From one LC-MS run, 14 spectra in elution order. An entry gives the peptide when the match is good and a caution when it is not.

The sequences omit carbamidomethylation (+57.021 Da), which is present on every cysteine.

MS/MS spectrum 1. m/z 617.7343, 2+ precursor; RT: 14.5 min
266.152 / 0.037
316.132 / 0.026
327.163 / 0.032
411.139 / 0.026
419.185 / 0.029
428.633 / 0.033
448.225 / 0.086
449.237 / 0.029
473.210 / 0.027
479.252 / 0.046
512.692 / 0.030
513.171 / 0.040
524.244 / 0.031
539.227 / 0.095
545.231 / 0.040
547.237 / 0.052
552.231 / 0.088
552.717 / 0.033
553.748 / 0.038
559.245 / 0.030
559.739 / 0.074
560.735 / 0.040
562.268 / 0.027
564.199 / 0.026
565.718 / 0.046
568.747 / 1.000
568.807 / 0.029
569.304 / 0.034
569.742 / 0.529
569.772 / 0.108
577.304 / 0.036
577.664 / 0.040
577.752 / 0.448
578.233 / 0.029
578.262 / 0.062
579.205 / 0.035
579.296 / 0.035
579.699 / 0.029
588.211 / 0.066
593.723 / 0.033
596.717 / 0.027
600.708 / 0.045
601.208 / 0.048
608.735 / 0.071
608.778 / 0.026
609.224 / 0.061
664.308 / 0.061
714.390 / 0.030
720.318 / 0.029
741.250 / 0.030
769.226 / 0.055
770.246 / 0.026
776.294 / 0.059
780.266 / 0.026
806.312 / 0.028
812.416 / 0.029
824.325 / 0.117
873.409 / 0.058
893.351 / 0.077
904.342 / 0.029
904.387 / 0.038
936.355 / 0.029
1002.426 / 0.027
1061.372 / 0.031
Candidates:
- SRS(ph)CSESWR	0.70
- S(ph)RSCSESWR	0.25
Localization is not certain.
Organism: Homo sapiens
Fragment ions (first sequence): 448.225: y3 | 664.308: y5 | 824.325: y6 | 411.139: b3 | 806.312: y6-H2O | 893.351: y7-H3PO4 | 565.718: y8-NH3(2+) | 769.226: b6-H2O | 776.294: b7-H3PO4 | 428.633: b7-H2O(2+) | 568.747: p-H3PO4(2+) | 608.735: p-H2O(2+) | 609.224: p-NH3(2+)

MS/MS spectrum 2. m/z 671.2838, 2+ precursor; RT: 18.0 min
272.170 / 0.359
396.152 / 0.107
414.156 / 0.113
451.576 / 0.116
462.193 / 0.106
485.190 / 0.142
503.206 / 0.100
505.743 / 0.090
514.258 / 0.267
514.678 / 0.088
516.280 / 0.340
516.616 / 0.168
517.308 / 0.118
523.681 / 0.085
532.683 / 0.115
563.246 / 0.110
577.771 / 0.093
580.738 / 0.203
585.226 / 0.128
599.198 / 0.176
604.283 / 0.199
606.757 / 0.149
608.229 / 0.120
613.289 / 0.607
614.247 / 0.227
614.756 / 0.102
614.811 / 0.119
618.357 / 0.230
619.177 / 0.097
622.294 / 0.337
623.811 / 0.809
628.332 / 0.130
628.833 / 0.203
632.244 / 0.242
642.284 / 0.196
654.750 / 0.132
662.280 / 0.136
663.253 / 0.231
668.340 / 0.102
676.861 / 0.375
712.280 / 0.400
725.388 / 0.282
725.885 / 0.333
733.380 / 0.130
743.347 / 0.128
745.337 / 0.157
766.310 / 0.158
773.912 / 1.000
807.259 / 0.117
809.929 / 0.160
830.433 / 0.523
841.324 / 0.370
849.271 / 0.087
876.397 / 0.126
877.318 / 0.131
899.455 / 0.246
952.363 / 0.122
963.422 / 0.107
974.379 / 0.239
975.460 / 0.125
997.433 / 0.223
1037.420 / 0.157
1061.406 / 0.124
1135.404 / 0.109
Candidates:
- ESQS(ph)PDTTIQR	0.99
Modified residues: phosphorylation on S4; Precursor error: -5.9 ppm; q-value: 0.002; Organism: Homo sapiens
Fragment ions: 517.308: y4 | 618.357: y5 | 733.380: y6 | 830.433: y7 | 997.433: y8 | 563.246: y9(2+) | 606.757: y10(2+) | 899.455: y8-H3PO4 | 514.258: y9-H3PO4(2+) | 414.156: b4-H3PO4 | 807.259: b7-H2O | 622.294: p-H3PO4(2+) | 662.280: p-H2O(2+)

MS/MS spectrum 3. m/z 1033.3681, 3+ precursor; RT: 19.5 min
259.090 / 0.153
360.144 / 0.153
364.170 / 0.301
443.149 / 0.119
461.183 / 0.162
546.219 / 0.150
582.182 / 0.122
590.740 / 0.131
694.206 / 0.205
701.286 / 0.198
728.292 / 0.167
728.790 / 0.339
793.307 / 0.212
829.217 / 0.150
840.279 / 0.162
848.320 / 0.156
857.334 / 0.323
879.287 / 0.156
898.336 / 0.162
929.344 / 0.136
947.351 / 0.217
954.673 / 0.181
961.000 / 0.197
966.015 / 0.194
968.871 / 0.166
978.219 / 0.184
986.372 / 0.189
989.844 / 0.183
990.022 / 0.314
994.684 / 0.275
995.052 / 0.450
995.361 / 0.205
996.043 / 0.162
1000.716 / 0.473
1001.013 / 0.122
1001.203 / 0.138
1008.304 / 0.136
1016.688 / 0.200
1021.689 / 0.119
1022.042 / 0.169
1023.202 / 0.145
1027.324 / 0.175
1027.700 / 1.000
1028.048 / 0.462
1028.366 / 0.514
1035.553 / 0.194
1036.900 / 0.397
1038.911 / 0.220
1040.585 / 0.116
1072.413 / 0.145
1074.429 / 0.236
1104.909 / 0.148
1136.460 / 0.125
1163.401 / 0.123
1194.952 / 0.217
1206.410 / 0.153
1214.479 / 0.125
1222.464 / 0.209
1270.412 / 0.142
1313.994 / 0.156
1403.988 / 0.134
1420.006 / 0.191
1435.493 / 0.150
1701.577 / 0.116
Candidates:
- DSGNNS(ph)GDQATEEEEGGYSCGTAESHDSK	0.65
- DS(ph)GNNSGDQATEEEEGGYSCGTAESHDSK	0.25
Localization is not certain.
Organism: Homo sapiens
Fragment ions (first sequence): 546.219: y10(2+) | 728.292: y14(2+) | 857.334: y16(2+) | 986.372: y18(2+) | 1036.900: y19(2+) | 1072.413: y20(2+) | 1136.460: y21(2+) | 1222.464: y23(2+) | 1420.006: y26(2+) | 966.015: y27(3+) | 1074.429: y10-NH3 | 848.320: y16-H2O(2+) | 1028.366: y19-NH3(2+) | 1313.994: y25-H3PO4(2+) | 1008.304: b10-H2O | 1000.716: p-H3PO4(3+) | 1027.700: p-NH3(3+)

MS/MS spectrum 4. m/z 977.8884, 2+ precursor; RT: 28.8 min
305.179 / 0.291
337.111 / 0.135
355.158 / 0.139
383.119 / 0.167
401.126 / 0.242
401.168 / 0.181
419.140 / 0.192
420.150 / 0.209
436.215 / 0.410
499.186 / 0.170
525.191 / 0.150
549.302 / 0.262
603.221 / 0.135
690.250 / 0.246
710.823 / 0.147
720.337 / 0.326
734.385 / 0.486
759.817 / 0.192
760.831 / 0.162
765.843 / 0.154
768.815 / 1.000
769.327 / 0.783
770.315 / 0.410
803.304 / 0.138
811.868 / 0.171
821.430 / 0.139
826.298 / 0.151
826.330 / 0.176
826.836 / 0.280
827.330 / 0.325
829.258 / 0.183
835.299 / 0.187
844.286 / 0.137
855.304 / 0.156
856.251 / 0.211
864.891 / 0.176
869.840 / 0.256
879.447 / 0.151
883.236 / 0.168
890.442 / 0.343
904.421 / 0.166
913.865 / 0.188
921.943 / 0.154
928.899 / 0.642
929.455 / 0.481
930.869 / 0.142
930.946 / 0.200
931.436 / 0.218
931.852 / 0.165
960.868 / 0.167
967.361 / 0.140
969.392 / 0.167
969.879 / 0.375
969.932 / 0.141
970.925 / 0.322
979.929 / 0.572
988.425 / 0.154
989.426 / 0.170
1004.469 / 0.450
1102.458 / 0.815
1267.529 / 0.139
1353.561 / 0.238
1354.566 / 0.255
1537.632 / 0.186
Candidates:
- ESSDPSSYNSS(ph)GQLMASK	0.75
- ESSDPSSYNS(ph)SGQLMASK	0.25
Localization is not certain.
Organism: Homo sapiens
Fragment ions (first sequence): 305.179: y3 | 436.215: y4 | 549.302: y5 | 734.385: y7 | 988.425: y9 | 1102.458: y10 | 768.815: y14(2+) | 826.330: y15(2+) | 869.840: y16(2+) | 419.140: b4 | 603.221: b6 | 690.250: b7 | 967.361: b9 | 890.442: y9-H3PO4 | 1004.469: y10-H3PO4 | 759.817: y14-H2O(2+) | 401.126: b4-H2O | 835.299: b8-H2O | 928.899: p-H3PO4(2+) | 969.392: p-NH3(2+) | 826.836: y15(2+) M+1 | 989.426: y9 M+1

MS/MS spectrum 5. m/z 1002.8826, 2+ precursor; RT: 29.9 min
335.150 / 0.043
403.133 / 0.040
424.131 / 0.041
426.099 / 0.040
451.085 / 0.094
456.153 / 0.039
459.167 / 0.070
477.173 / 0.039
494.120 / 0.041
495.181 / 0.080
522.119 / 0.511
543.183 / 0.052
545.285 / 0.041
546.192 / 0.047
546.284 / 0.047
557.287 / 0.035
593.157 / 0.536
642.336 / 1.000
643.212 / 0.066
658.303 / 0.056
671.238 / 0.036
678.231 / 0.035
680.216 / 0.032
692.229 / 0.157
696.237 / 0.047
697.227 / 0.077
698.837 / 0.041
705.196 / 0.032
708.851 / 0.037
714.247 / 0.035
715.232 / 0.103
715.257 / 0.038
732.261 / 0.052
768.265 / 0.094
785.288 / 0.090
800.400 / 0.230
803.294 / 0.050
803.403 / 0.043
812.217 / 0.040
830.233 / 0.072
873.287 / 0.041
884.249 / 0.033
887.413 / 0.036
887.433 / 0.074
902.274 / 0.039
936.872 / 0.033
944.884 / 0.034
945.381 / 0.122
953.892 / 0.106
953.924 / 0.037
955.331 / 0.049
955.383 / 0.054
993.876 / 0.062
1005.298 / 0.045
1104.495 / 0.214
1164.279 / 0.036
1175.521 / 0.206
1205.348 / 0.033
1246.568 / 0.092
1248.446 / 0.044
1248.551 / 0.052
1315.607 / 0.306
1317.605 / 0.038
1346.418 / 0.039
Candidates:
- GNSSMDS(ph)AAGCSGTPPICR	0.85
- GNSS(ph)MDSAAGCSGTPPICR	0.10
- GNS(ph)SMDSAAGCSGTPPICR	0.05
Localization is not certain.
Modified residues: phosphorylation on S7; Precursor error: -1.5 ppm; Organism: Homo sapiens
Fragment ions (first sequence): 335.150: y2 | 545.285: y4 | 642.336: y5 | 800.400: y7 | 887.433: y8 | 1104.495: y10 | 1175.521: y11 | 1246.568: y12 | 477.173: b5 | 830.233: b8 | 1205.348: b12 | 1315.607: y13-H3PO4 | 658.303: y13-H3PO4(2+) | 459.167: b5-H2O | 732.261: b8-H3PO4 | 812.217: b8-H2O | 803.294: b9-H3PO4 | 884.249: b9-NH3 | 1346.418: b14-NH3 | 953.892: p-H3PO4(2+) | 993.876: p-H2O(2+)

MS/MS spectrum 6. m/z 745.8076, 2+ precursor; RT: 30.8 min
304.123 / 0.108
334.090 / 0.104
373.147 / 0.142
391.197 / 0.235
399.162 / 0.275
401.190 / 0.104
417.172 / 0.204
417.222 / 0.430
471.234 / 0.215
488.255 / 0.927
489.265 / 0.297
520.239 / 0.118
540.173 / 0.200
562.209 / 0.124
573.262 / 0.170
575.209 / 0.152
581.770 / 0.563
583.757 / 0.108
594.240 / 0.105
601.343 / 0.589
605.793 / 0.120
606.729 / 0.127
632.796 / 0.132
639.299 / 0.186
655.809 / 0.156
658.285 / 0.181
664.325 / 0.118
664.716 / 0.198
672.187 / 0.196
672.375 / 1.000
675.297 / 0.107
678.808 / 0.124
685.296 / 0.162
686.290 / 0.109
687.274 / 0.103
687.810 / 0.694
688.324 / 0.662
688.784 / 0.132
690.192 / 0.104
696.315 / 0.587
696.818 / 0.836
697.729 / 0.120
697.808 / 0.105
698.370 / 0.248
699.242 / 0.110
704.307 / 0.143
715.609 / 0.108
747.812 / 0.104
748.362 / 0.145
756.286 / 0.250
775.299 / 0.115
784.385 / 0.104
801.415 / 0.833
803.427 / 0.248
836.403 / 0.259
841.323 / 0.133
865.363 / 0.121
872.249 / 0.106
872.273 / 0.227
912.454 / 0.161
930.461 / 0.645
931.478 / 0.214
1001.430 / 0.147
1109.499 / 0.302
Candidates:
- ETS(ph)YEEALANQR	0.70
- ET(ph)SYEEALANQR	0.25
Localization is not certain.
Organism: Homo sapiens
Fragment ions (first sequence): 417.222: y3 | 488.255: y4 | 601.343: y5 | 672.375: y6 | 801.415: y7 | 930.461: y8 | 690.192: b5 | 471.234: y4-NH3 | 784.385: y7-NH3 | 912.454: y8-H2O | 581.770: y10-H3PO4(2+) | 672.187: b5-H2O | 872.273: b7-H2O | 696.818: p-H3PO4(2+)

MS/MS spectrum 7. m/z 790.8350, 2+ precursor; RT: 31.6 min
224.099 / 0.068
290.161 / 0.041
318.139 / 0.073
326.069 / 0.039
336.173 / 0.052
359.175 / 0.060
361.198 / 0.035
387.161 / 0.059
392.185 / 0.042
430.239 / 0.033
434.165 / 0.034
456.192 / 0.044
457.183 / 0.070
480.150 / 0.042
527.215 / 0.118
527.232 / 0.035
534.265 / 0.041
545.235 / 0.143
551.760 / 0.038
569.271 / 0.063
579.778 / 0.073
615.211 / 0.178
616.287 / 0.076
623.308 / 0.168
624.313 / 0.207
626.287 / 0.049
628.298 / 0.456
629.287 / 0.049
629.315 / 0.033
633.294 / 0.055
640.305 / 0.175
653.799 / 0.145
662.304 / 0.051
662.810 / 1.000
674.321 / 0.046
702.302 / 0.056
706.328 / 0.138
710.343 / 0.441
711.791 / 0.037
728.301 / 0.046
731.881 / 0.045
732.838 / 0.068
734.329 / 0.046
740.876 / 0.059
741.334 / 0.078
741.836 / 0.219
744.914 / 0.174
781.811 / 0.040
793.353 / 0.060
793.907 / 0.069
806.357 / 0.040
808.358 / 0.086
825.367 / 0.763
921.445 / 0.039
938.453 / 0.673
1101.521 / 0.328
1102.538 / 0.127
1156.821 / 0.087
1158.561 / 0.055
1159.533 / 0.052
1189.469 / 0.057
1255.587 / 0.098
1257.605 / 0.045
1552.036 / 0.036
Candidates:
- ASS(ph)PGYIDSPTYSR	0.99
Modified residues: phosphorylation on S3; Precursor error: -0.1 ppm; Organism: Homo sapiens
Fragment ions: 623.308: y5 | 710.343: y6 | 825.367: y7 | 938.453: y8 | 1101.521: y9 | 1158.561: y10 | 579.778: y10(2+) | 1255.587: y11 | 628.298: y11(2+) | 711.791: y12(2+) | 326.069: b3 | 480.150: b5 | 808.358: y7-NH3 | 921.445: y8-NH3 | 662.810: y12-H3PO4(2+) | 706.328: y13-H3PO4(2+) | 545.235: b6-H3PO4 | 741.836: p-H3PO4(2+) | 781.811: p-H2O(2+)

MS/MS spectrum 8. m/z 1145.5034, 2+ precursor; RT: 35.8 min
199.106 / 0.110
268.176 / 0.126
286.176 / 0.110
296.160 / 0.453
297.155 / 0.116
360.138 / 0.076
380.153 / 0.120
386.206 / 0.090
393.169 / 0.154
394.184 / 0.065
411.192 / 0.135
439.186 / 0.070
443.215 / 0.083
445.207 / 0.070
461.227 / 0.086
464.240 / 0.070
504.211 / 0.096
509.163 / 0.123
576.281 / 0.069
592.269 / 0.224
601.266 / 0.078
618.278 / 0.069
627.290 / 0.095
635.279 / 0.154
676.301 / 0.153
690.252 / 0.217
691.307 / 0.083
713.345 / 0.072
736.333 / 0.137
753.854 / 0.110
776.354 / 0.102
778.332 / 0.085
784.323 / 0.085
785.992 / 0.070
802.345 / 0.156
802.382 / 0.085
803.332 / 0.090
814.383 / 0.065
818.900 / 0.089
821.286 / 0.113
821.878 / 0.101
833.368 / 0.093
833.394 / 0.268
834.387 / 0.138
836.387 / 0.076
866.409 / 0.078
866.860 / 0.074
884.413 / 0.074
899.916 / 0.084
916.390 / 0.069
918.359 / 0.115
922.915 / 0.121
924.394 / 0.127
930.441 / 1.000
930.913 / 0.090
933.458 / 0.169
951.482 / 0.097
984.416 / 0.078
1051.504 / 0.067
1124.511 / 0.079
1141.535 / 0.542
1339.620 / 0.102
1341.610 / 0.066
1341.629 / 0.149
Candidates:
- (ac)-ATVEPETT(ph)PTPNPPTTEEEK	0.70
- (ac)-ATVEPET(ph)TPTPNPPTTEEEK	0.15
Localization is not certain.
Organism: Homo sapiens
Fragment ions (first sequence): 635.279: y5 | 736.333: y6 | 833.394: y7 | 930.441: y8 | 1141.535: y10 | 1339.620: y12 | 924.394: y16(2+) | 443.215: b4 | 1124.511: y10-NH3 | 802.345: y14-H2O(2+) | 866.860: y15-H2O(2+) | 296.160: b3-H2O | 1051.504: b10-H3PO4 | 286.176: a3 | 360.138: int TEE | 509.163: int PETT(ph)

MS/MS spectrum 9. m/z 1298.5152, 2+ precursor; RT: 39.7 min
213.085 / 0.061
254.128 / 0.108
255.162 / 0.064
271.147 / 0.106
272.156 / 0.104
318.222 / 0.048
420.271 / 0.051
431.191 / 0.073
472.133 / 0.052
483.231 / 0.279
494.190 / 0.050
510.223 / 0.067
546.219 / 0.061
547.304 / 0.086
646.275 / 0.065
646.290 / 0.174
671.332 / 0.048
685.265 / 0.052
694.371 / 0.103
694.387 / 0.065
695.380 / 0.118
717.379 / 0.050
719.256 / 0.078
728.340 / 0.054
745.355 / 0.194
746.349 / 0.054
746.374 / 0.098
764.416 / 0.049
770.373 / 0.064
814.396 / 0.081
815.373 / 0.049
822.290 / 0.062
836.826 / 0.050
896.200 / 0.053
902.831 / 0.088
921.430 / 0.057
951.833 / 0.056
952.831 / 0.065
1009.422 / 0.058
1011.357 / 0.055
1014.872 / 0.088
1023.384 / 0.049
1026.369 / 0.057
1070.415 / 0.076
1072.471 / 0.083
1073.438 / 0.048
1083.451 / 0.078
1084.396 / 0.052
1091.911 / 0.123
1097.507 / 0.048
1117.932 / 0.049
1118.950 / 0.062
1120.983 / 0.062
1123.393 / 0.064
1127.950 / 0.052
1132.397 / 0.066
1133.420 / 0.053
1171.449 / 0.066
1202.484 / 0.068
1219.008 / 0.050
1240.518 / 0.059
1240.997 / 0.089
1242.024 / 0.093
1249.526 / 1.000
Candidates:
- NRPDYVS(ph)EEEEDDEDFETAVK	0.90
Modified residues: phosphorylation on S7; Precursor error: -0.6 ppm; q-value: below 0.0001; Organism: Homo sapiens
Fragment ions: 547.304: y5 | 694.371: y6 | 271.147: b2 | 483.231: b4 | 646.290: b5 | 745.355: b6 | 951.833: b15(2+) | 728.340: b6-NH3 | 1023.384: b8-H2O | 1072.471: b9-H3PO4 | 902.831: b15-H3PO4(2+) | 1249.526: p-H3PO4(2+) | 213.085: int PD | 272.156: int TAV

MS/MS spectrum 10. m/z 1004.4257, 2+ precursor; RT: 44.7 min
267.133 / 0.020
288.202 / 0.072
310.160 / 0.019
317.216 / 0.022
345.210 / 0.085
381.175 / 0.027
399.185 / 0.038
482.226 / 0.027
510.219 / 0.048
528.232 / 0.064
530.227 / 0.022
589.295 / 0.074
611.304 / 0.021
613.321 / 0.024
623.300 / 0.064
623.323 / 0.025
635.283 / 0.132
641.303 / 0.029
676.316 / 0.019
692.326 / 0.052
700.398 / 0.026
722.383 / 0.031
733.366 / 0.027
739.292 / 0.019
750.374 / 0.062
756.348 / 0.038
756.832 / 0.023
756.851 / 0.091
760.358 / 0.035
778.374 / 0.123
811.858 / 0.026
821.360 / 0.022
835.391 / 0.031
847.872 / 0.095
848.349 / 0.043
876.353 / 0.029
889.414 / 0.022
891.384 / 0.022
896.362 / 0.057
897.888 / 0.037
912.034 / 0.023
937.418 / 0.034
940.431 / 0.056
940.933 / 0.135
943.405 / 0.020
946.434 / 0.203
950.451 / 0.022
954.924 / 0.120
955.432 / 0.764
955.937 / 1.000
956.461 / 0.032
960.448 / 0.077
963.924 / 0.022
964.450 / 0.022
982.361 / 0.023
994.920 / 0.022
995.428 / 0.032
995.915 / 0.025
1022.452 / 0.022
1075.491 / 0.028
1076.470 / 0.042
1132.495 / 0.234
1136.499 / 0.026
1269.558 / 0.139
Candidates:
- S(ph)SLEELHGDANWGEDLR	0.90
- SS(ph)LEELHGDANWGEDLR	0.10
Localization is not certain.
Modified residues: phosphorylation on S1; Precursor error: -0.1 ppm; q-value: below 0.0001; Organism: Homo sapiens
Fragment ions (first sequence): 288.202: y2 | 589.295: y5 | 889.414: y7 | 960.448: y8 | 1075.491: y9 | 1132.495: y10 | 1269.558: y11 | 635.283: y11(2+) | 756.348: y13(2+) | 739.292: b6 | 876.353: b7 | 811.858: y14-H2O(2+) | 399.185: b4-H3PO4 | 528.232: b5-H3PO4 | 641.303: b6-H3PO4 | 778.374: b7-H3PO4 | 835.391: b8-H3PO4 | 848.349: a7 | 955.432: p-H3PO4(2+) | 995.428: p-H2O(2+) | 995.915: p-NH3(2+) | 955.937: p-H3PO4(2+) M+1

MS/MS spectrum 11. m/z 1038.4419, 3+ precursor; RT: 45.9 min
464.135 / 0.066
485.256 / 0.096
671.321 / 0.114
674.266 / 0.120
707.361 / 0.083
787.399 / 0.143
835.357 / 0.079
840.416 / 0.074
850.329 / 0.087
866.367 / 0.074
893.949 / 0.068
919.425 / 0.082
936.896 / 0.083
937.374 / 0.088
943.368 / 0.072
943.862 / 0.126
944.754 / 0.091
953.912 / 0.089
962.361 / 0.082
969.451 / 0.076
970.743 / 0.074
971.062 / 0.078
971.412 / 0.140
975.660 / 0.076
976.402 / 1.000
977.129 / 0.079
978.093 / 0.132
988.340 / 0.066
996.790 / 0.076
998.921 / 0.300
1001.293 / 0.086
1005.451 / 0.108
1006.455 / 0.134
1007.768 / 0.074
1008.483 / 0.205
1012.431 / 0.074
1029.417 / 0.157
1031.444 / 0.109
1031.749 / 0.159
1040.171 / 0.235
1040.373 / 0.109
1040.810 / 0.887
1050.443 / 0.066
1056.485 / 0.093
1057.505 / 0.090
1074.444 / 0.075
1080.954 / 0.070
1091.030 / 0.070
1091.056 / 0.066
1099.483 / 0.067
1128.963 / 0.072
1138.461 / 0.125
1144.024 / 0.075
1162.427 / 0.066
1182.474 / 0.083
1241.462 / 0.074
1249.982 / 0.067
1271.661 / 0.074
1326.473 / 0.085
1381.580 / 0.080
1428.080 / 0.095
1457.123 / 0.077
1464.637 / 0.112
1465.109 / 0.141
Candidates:
- SVPAFLQDESDDRET(ph)DTASESSYQLSR	0.40
- SVPAFLQDESDDRETDT(ph)ASESSYQLSR	0.20
- SVPAFLQDES(ph)DDRETDTASESSYQLSR	0.20
- SVPAFLQDESDDRETDTAS(ph)ESSYQLSR	0.05
Localization is not certain.
Organism: Homo sapiens
Fragment ions (first sequence): 840.416: y7 | 969.451: y8 | 1056.485: y9 | 1249.982: y21(2+) | 976.402: y25(3+) | 943.368: b16(2+) | 1029.417: b18(2+) | 971.412: y17-H3PO4(2+) | 1241.462: y21-NH3(2+) | 1464.637: y26-H3PO4(2+) | 943.862: b16(2+) M+1

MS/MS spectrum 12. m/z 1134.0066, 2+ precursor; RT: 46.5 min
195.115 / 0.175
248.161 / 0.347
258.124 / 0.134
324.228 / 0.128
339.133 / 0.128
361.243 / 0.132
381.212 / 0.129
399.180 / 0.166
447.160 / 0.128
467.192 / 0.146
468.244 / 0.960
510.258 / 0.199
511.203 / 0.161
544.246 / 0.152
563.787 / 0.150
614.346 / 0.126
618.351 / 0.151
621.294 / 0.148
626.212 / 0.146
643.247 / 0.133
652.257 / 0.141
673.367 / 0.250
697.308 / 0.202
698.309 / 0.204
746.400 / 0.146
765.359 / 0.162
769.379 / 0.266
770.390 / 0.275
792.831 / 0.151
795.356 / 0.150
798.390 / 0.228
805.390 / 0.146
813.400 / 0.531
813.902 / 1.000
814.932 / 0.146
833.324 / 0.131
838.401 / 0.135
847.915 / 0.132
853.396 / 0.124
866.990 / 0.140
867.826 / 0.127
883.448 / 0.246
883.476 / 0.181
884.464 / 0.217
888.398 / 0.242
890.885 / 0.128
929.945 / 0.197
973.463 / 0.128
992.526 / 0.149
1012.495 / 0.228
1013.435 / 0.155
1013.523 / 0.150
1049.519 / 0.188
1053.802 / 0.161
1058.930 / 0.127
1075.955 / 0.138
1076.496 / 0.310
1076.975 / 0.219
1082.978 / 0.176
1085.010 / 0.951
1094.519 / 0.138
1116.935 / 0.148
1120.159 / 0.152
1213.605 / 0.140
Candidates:
- (pyro)-QISYS(ph)PGVCSIEHQQEITK	0.95
Modified residues: cyclisation to pyroglutamate on the N-terminus and phosphorylation on S5; Precursor error: +0.4 ppm; Organism: Homo sapiens
Fragment ions: 248.161: y2 | 361.243: y3 | 618.351: y5 | 746.400: y6 | 883.476: y7 | 1012.495: y8 | 813.400: y14(2+) | 847.915: y15-H3PO4(2+) | 888.398: y15-NH3(2+) | 1013.435: y17-NH3(2+) | 544.246: b5-H3PO4 | 698.309: b7-H3PO4 | 1085.010: p-H3PO4(2+) | 813.902: y14(2+) M+1

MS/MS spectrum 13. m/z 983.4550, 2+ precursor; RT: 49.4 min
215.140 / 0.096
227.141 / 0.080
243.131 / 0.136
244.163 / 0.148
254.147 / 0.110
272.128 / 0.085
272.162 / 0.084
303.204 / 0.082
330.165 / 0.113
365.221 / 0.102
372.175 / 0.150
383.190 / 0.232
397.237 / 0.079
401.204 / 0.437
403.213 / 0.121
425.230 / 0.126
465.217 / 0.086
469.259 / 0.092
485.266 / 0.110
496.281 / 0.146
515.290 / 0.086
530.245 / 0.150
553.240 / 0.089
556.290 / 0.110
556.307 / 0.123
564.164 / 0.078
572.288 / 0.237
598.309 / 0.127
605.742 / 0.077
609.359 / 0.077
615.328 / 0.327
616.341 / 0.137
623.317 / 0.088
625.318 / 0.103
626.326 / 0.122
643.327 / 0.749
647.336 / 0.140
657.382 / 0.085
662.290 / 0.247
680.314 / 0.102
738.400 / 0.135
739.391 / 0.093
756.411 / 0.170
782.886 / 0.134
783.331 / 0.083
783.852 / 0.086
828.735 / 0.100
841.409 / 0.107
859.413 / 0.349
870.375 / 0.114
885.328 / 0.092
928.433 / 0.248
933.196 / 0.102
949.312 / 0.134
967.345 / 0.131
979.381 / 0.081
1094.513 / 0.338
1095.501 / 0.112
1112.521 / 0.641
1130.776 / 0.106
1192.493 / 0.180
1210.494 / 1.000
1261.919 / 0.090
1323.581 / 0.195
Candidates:
- ASLELELPSS(ph)PDSTGGTPK	0.90
Modified residues: phosphorylation on S10; Precursor error: -1.3 ppm; Organism: Homo sapiens
Fragment ions: 244.163: y2 | 647.336: y7 | 859.413: y9 | 1210.494: y12 | 605.742: y12(2+) | 1323.581: y13 | 662.290: y13(2+) | 272.162: b3 | 401.204: b4 | 643.327: b6 | 756.411: b7 | 227.141: y2-NH3 | 841.409: y9-H2O | 928.433: y10-H3PO4 | 1112.521: y12-H3PO4 | 1192.493: y12-H2O | 254.147: b3-H2O | 383.190: b4-H2O | 496.281: b5-H2O | 625.318: b6-H2O | 738.400: b7-H2O | 615.328: a6 | 215.140: int LE-CO | 243.131: int LE | 330.165: int SLE | 372.175: int ELE | 564.164: int PSS(ph)PD

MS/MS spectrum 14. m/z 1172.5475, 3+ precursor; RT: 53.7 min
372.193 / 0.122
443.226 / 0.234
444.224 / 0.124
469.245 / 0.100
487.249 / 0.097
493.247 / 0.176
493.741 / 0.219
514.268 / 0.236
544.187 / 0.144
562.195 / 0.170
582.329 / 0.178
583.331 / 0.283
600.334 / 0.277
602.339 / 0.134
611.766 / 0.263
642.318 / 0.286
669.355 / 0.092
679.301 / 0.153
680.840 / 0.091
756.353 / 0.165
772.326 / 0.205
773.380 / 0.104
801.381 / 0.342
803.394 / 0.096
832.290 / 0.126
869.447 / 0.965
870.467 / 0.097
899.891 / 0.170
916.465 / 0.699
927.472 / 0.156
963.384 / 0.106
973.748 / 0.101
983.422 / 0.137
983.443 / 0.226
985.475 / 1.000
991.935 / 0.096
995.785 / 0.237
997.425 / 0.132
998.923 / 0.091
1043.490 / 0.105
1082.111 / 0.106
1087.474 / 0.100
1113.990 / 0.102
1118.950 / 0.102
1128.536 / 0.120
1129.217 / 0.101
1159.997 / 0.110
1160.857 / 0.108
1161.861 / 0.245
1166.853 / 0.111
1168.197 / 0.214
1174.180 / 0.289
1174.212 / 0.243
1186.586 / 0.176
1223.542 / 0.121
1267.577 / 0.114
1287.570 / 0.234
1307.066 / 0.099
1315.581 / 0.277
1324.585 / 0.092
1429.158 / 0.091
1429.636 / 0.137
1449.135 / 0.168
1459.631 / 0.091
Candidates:
- QFIAAQNLGPASGHGTPASSPSSS(ph)SLPSPM(ox)SPTPR	0.15
- QFIAAQNLGPASGHGTPASSPSSSS(ph)LPSPM(ox)SPTPR	0.15
- QFIAAQNLGPASGHGTPASS(ph)PSSSSLPSPM(ox)SPTPR	0.10
- QFIAAQNLGPASGHGTPASSPSS(ph)SSLPSPM(ox)SPTPR	0.10
Localization is not certain.
Fragment ions (first sequence): 801.381: y7 | 985.475: y9 | 493.247: y9(2+) | 983.443: y19(2+) | 1315.581: y27(2+) | 1429.158: y29(2+) | 773.380: b7 | 1307.066: y27-NH3(2+) | 372.193: b3-NH3 | 443.226: b4-NH3 | 514.268: b5-NH3 | 642.318: b6-NH3 | 756.353: b7-NH3 | 869.447: b8-NH3 | 1166.853: p-NH3(3+)

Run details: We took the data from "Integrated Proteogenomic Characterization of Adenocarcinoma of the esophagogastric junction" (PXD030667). The material is from Homo sapiens. Proteogenomic study of adenocarcinoma of the esophagogastric junction (AEG), profiling the proteome and phosphoproteome of tumor tissues and paired normal adjacent tissues from 103 untreated patients. Tumor versus normal differences and proteomic subtypes of tumors were examined. The protease used was trypsin. Mass spectrometer used: autoflex.